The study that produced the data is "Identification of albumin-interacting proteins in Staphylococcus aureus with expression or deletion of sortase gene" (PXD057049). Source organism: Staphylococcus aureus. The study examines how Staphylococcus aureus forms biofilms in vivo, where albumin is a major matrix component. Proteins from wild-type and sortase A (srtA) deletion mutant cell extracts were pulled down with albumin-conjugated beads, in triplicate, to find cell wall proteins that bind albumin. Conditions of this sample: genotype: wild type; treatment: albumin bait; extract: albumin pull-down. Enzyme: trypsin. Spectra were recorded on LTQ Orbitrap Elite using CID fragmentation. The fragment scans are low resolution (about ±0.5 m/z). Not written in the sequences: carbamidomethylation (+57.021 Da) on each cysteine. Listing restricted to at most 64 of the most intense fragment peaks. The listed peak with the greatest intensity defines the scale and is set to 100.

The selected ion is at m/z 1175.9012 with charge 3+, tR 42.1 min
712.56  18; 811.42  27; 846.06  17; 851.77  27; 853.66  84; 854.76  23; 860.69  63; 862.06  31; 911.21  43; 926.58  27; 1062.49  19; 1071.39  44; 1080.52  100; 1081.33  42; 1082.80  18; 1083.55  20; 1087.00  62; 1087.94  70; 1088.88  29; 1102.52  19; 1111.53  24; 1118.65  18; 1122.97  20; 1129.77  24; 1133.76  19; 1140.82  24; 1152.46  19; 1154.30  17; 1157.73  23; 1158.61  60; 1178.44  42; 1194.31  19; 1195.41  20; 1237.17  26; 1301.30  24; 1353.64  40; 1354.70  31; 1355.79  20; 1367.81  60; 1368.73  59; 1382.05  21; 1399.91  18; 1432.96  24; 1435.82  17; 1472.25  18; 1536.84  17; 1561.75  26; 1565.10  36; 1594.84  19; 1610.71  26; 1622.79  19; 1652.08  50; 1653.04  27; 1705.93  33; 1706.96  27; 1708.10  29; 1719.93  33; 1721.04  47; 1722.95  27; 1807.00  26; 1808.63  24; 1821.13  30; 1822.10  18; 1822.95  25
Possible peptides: none found
Precursor neutral mass: 3524.682 Da